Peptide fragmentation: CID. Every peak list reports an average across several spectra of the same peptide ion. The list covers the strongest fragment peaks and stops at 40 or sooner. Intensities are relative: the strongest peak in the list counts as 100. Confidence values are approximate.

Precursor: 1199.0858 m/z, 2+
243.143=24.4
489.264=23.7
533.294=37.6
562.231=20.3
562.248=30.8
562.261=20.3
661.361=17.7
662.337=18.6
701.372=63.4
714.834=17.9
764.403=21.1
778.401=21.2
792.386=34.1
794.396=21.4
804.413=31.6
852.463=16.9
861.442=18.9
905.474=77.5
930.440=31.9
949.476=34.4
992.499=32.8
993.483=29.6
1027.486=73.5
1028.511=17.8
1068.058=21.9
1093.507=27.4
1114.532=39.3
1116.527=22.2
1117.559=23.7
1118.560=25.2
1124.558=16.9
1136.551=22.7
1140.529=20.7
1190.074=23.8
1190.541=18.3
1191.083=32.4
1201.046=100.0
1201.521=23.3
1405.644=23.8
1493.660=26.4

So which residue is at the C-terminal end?
Lysine (K)

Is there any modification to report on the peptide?
Nope.

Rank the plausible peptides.
VLFETAMISSGFSPDNPAELSGK
Posterior probability: 0.99

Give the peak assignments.
489.264 b4 | 533.294 y5 | 701.372 y7 | 792.386 b7 | 905.474 b8 | 930.440 y9 | 992.499 b9 | 1027.486 y10 | 1114.532 y11 | 1136.551 b11 | 1140.529 y22-H2O 2+ | 1190.074 precursor-H2O 2+ | 1190.541 precursor-NH3 2+ | 1405.644 y14

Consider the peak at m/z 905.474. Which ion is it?
It is b8 at m/z 905.474: the first 8 residues (VLFETAMI), charge 1+.